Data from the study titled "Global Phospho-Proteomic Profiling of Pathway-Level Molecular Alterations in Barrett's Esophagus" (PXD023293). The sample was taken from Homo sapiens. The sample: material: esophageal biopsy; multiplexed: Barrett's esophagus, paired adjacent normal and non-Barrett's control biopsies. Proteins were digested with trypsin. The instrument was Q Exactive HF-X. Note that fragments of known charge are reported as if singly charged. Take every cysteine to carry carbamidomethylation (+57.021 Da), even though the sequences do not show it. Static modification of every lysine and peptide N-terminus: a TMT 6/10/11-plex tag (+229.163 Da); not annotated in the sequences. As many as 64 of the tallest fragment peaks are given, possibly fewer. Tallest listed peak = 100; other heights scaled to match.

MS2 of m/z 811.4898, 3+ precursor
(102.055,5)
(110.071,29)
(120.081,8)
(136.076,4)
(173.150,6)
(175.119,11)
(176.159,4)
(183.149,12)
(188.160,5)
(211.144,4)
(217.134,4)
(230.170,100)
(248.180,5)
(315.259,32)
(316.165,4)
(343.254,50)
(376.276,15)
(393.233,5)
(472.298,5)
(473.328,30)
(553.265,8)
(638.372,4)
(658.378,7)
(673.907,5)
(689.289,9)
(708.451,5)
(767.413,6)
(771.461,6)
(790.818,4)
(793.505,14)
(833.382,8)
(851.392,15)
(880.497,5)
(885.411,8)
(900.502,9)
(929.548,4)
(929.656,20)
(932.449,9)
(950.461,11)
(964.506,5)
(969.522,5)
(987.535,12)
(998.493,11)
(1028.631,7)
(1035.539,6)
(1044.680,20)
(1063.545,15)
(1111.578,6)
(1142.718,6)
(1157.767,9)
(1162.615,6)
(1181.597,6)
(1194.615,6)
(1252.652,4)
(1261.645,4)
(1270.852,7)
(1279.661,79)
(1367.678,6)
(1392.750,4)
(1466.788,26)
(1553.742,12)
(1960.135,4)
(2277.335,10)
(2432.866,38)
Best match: YCPNSVLVIIDVKPK 0.99
Modified residues: only the fixed ones; Chemical formula: C104[13C]12H193N22[15N]3O28S; Precursor error: -0.2 ppm; Bond coverage: 11 of 14; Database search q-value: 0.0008; Observed mass: 2431.448 Da; Residues the ladder does not order: P3-S5, V12-K13
Labelled peaks: 376.276 y1, 473.328 y2, 929.656 y4, 1044.680 y5, 1157.767 y6, 1270.852 y7, 393.233 b1, 553.265 b2, 851.392 b5, 950.461 b6, 1063.545 b7, 1162.615 b8, 1960.135 b13, 833.382 b5-H2O, 932.449 b6-H2O, 136.076 immonium Y, 230.170 whole tag